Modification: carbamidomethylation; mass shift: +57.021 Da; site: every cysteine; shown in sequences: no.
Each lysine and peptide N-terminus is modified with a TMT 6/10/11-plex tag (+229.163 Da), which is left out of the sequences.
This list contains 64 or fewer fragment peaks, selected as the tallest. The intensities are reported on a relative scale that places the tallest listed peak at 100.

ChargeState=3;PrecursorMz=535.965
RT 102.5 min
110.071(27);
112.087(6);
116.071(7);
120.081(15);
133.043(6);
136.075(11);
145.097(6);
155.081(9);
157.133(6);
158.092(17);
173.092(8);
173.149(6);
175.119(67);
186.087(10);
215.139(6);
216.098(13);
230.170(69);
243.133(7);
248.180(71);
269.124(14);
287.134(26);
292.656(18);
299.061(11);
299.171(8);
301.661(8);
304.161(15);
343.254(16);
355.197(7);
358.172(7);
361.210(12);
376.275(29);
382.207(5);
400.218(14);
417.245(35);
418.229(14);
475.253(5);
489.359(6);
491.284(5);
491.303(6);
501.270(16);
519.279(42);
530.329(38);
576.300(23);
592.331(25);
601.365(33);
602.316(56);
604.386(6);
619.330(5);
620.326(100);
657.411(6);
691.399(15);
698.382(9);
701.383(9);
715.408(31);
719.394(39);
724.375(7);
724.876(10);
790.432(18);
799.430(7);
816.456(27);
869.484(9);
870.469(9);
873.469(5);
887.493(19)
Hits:
  MGTTVATNALLER - 0.99
Elemental formula: C65[13C]4H121N18[15N]O22S; Matched intensity: 72%; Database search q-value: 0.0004; Precursor neutral mass: 1604.873 Da
Labelled peaks: b4 at 620.326 | intact tag at 230.170 | y1 at 175.119 | b4-H2O at 602.316 | b3 at 519.279 | b5 at 719.394 | y4 at 530.329 | y3 at 417.245 | y5 at 601.365 | y6 at 715.408 | y7 at 816.456 | y2-NH3 at 287.134 | a4 at 592.331 | y8 at 887.493 | b6 at 790.432 | y1-NH3 at 158.092 | b3-H2O at 501.270 | y2 at 304.161 | a5 at 691.399 | b2 at 418.229 | b2-H2O at 400.218 | int TN at 216.098 | b1 at 361.210 | int NA at 186.087 | b5-H2O at 701.383 | int AT-H2O at 155.081 | y8-H2O at 869.484 | y8-NH3 at 870.469 | y6-NH3 at 698.382 | int AT at 173.092 | int NAL at 299.171 | y7-NH3 at 799.430 | int LE at 243.133 | int ATNA at 358.172 | int LE-CO at 215.139 | imm(R-NH3) at 112.087 | int AT-CO at 145.097 | a3 at 491.284 | b7-H2O at 873.469

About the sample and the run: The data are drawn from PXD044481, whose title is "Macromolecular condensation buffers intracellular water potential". In terms of species, the sample is from Mus musculus. Sample details: material: primary lung fibroblasts; tmt channels: control, hypoosmotic, hyperosmotic, low temperature, high temperature (duplicates) mixed in one run. Proteolytic enzyme: trypsin. The spectra come from Q Exactive, and fragmentation was by HCD.